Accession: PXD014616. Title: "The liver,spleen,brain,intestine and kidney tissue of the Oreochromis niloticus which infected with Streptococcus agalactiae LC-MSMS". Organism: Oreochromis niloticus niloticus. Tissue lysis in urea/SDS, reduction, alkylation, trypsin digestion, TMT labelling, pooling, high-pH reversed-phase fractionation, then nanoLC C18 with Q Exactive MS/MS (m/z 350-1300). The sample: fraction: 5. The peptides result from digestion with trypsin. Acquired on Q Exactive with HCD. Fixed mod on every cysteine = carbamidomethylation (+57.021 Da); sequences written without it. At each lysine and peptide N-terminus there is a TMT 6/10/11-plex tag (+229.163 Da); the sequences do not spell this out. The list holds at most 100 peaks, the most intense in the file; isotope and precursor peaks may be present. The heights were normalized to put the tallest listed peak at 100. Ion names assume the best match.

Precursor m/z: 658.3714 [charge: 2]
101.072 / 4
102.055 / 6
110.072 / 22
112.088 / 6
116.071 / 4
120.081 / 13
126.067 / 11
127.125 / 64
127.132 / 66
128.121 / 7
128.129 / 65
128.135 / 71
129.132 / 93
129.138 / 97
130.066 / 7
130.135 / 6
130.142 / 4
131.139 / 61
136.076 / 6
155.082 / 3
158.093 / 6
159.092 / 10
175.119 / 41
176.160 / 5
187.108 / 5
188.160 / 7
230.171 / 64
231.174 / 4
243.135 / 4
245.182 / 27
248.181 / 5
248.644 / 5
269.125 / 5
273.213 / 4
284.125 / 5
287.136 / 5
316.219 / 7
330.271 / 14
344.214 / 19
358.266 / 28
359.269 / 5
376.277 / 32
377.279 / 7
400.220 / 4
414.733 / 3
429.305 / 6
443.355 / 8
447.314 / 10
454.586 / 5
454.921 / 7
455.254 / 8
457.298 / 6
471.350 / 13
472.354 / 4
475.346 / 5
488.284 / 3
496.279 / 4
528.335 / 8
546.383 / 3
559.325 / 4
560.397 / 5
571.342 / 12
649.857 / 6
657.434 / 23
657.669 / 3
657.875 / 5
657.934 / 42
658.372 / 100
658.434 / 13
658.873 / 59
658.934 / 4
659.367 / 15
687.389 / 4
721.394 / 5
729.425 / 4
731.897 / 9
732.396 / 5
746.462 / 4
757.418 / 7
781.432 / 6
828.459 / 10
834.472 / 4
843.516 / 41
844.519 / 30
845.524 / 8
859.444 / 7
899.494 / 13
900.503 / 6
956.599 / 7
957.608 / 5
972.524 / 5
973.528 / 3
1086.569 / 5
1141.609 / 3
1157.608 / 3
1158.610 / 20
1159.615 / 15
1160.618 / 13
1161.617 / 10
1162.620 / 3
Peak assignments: 175.12: y1 +R | 488.28: y4 +ALE | 559.33: y5 +A | 859.44: y7 +NW | 972.52: y8 +I | 344.21: b1 +N | 457.30: b2 +I | 571.34: b3 +N | 757.42: b4 +W | 828.46: b5 +A | 899.49: b6 +A | 158.09: y1-NH3 | 287.14: y2-NH3 | 400.22: y3-NH3 | 316.22: a1 | 429.31: a2 | 729.43: a4 | 649.86: parent-NH3++ | 658.37: parent++ | 102.06: immonium E | 112.09: immonium R-NH3 | 159.09: immonium W | 230.17: tag ion | 127.13: reporter | 127.13: reporter | 128.13: reporter | 128.14: reporter | 129.13: reporter | 129.14: reporter | 130.14: reporter | 130.14: reporter | 131.14: reporter | 231.17: tag ion isotope | 658.87: parent++ isotope | 900.50: b6 isotope | 973.53: y8 isotope
Suggested sequence: NINWAALER
Match confidence: firm, 99%
Other possibilities: none in contention
Modifications: only the fixed ones; Formula: C56[13C]4H95N16[15N]O16; Cleavages seen: 7 of 8; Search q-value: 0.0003; Protein match: Protein kinase C (PRKCD, I3KWZ1); Position in protein: 618-626; Taxon: Oreochromis niloticus; Neutral mass: 1314.728 Da; Order not fixed by the main ion series: L7-E8